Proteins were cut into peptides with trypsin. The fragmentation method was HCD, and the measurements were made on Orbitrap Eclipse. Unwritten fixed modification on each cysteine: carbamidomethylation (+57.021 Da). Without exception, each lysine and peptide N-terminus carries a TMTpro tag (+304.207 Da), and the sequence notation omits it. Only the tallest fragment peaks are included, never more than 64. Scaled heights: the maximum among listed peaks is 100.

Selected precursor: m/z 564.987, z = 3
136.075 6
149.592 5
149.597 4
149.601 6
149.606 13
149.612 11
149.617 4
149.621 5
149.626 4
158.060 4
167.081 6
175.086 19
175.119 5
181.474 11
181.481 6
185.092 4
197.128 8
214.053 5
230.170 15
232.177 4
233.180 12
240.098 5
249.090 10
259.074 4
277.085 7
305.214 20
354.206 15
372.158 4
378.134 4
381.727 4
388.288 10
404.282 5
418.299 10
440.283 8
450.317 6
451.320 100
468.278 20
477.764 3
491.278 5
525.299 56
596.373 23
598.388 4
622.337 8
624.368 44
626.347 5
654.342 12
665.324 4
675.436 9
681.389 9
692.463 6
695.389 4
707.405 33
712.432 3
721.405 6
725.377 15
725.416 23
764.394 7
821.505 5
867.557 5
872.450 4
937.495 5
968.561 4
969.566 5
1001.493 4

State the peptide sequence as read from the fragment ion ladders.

The neutral mass is 1691.939 Da for the 3+ precursor at m/z 564.987.

y series | from C-terminus | start H2O + H+ (19.018):
y1 451.320: +432.302 = K(+304.21)
y3 692.463: +241.143 = a gap, perhaps L/I + Q
y4 821.505: +129.042 = E
Last y ion to MH+: 871.44 = an open gap

Start at 1.007 (a proton) and follow the b series from the N-terminus:
b1 468.278: +467.271 = Y with the terminal +304.21
b2 525.299: +57.021 = G
b3 624.368: +99.069 = V
b4 725.416: +101.048 = T
b5 872.450: +147.034 = M(+15.99)
b6 1001.493: +129.043 = E
From the final b ion to the full peptide (MH+, water subtracted): 673.44 = an open gap

These singly charged ions give only part of the sequence: YGVTM(+15.99)E<gap 241.143>K.

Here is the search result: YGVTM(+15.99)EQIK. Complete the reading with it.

QI weighs 241.143, for the gap of 241.143.
Calculated mass 1691.941 Da; observed 1691.939 Da.

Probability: 0.99
Annotation: imm. Y (136.075); internal-TM(+15.99) (249.090); internal-M(+15.99)E-H2O (259.074); internal-M(+15.99)E (277.085); intact tag (305.214); internal-TM(+15.99)E (378.134); a1 (440.283); y1 (451.320); b1 (468.278); b2 (525.299); a3 (596.373); b3 (624.368); y3-NH3 (675.436); y3 (692.463); b4-H2O (707.405); b4 (725.416); y4 (821.505); b5 (872.450); b6-CH4SO (937.495); b6 (1001.493)